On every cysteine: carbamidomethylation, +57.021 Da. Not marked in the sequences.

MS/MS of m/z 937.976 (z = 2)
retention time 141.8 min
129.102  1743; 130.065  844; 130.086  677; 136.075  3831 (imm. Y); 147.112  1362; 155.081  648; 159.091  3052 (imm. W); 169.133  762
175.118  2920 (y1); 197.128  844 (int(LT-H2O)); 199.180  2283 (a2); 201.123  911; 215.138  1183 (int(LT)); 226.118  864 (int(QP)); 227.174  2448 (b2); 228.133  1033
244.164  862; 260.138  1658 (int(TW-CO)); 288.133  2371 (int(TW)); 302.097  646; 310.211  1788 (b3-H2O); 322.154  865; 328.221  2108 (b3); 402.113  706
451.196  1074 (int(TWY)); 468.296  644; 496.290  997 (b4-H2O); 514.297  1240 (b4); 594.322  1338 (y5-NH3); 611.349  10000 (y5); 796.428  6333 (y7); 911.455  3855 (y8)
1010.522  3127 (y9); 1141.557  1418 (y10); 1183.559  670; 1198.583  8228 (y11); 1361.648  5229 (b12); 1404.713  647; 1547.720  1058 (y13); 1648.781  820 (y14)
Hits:
* LLTWYGMVDGQPPLER: 99%
Modifications: none; Theoretical neutral mass: 1873.9397 Da; Explained intensity: 84%; Taxon: Sparus aurata

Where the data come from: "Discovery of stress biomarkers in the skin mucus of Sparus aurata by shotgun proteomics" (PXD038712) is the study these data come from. The sample was taken from Sparus aurata. Sample conditions: material: skin mucus; treatment: hypoxia. enzyme=trypsin. The data come from Q Exactive.